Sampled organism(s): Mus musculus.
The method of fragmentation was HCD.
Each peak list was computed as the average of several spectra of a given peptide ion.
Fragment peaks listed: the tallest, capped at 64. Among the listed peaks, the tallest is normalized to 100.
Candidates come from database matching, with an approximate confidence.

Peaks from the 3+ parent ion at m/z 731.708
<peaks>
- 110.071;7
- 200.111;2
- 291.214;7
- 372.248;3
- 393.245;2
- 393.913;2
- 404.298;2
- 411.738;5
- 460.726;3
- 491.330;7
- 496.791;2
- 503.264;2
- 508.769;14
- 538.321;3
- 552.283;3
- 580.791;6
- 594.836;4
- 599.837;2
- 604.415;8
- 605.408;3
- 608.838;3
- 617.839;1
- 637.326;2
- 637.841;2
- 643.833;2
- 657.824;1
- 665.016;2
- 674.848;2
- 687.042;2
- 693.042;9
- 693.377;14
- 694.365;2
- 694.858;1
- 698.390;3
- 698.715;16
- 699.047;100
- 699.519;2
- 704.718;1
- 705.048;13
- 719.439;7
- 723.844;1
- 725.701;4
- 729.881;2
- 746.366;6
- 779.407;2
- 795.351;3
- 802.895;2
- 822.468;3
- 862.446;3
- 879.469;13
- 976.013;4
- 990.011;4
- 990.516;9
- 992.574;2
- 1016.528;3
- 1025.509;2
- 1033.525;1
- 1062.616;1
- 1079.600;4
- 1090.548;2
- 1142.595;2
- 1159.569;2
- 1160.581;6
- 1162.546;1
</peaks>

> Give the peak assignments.
110.071,imm. H
291.214,y1
372.248,b2
404.298,y2
411.738,b7-H3PO4^2+
460.726,b7^2+
491.330,y3
496.791,b9-H3PO4^2+
508.769,y7^2+
538.321,b4-H3PO4
552.283,y8^2+
580.791,y9^2+
604.415,y4
605.408,y4 isotope
608.838,b11-H3PO4^2+
657.824,b11^2+
699.047,prec-H3PO4^3+
719.439,y5
725.701,prec-H2O^3+
729.881,y12^2+
746.366,b13-H3PO4^2+
779.407,y13^2+
795.351,b13^2+
822.468,b7-H3PO4
862.446,y6-NH3
879.469,y6
992.574,b9-H3PO4
1016.528,y7
1033.525,b8
1079.600,b10-H3PO4
1090.548,b9
1159.569,b10-H2O
1160.581,y9

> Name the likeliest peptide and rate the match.
- (+144.10)-RAPS(+79.97)VANIGSHC(+57.02)DLSLK(+144.10)	99%

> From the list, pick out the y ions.
y1, y2, y3, y4, y5, y6, y7, y8, y9, y12 and y13.